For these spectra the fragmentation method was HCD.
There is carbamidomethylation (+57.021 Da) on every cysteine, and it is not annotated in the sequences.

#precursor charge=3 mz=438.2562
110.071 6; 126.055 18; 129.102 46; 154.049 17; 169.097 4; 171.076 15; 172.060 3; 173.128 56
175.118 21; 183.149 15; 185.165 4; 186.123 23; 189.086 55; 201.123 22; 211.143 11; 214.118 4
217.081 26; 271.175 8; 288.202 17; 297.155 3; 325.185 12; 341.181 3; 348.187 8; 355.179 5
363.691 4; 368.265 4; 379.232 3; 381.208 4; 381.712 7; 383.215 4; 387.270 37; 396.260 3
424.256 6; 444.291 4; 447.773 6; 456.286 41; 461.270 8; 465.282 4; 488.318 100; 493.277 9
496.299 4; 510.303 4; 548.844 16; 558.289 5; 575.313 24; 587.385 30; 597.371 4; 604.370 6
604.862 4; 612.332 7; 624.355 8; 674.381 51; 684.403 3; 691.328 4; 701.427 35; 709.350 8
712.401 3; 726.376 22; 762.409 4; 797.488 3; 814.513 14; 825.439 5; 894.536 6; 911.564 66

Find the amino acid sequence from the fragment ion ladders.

At charge 3+, a precursor m/z of 438.2562 gives a neutral mass of 1311.747 Da.

y series, C-terminal residue first, counted from water plus a proton (19.018):
y1 175.118: +156.100 = R
y2 288.202: +113.084 = L/I
y3 387.270: +99.068 = V
y4 488.318: +101.048 = T
y5 587.385: +99.067 = V
y6 701.427: +114.042 = N
y7 814.513: +113.086 = L/I
y8 911.564: +97.051 = P
The gap from the last y ion to the whole peptide (MH+) is 401.19, which corresponds to a stretch that the mass alone does not identify

Start at 1.007 (a proton) and follow the b series from the N-terminus:
b2 217.081: +216.074 = a gap (could be D + T, or E + S, in either order)
b 612.332: +395.251 = a stretch that the mass alone does not identify
b 726.376: +114.044 = N
b 825.439: +99.063 = V

Joining the ladders at b 217.081 and y 911.564: 185.12 = a gap (could be G + K, in either order)

Result: {216.074}{185.12}PLNVTVLR, incomplete where a mass is shown. I and L are not distinguished.

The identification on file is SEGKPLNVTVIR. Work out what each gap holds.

The gap of 216.074 is SE, calculated 216.075.
The gap of 185.12 is GK, calculated 185.116.
Whole peptide: calculated 1311.751 Da, measured 1311.747.

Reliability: near certain
Ions assigned: [(173.128, "int VT-CO"), (175.118, "y1"), (183.149, "int PL-CO"), (186.123, "int GK"), (189.086, "a2"), (201.123, "int VT"), (211.143, "int PL"), (214.118, "int NV"), (217.081, "b2"), (271.175, "y2-NH3"), (288.202, "y2"), (325.185, "int PLN"), (355.179, "b7-NH3 2+"), (363.691, "b7 2+"), (387.270, "y3"), (396.260, "int GKPL"), (424.256, "int PLNV"), (447.773, "y8-NH3 2+"), (456.286, "y8 2+"), (488.318, "y4"), (548.844, "y10 2+"), (587.385, "y5"), (612.332, "b6"), (684.403, "y6-NH3"), (701.427, "y6"), (709.350, "b7-NH3"), (726.376, "b7"), (797.488, "y7-NH3"), (814.513, "y7"), (825.439, "b8"), (894.536, "y8-NH3"), (911.564, "y8")]